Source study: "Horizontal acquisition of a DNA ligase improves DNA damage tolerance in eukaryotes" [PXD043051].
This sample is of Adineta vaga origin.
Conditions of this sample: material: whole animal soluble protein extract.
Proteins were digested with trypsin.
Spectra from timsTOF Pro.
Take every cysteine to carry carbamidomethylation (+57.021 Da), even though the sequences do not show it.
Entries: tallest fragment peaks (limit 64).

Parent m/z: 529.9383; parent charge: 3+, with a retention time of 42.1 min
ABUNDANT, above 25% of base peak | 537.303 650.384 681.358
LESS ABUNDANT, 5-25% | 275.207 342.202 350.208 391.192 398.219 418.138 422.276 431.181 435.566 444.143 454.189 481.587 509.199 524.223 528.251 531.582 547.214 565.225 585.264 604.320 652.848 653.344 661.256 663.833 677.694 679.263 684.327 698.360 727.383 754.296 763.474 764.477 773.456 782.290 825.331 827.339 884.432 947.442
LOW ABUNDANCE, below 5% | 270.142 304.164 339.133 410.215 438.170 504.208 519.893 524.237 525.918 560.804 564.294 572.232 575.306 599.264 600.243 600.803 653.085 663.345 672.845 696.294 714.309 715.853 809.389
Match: EPGPSDNQLIDFKK
Estimated confidence: weak, 50%
Competing matches: EPGPSDNQILDFKK, weak, 50%
Measured neutral mass: 1586.793 Da
Marked peaks for the leading candidate: 650.384 y5; 537.303 y4; 681.358 y12^2; 604.320 y10^2; 422.276 y3; 763.474 y6; 653.344 y11^2 isotope; 652.848 y11^2; 679.263 b7-H2O; 435.566 y11^3; 275.207 y2; 342.202 int. LID; 825.331 b8; 565.225 b6-H2O; 560.804 y9^2; 672.845 y12-NH3^2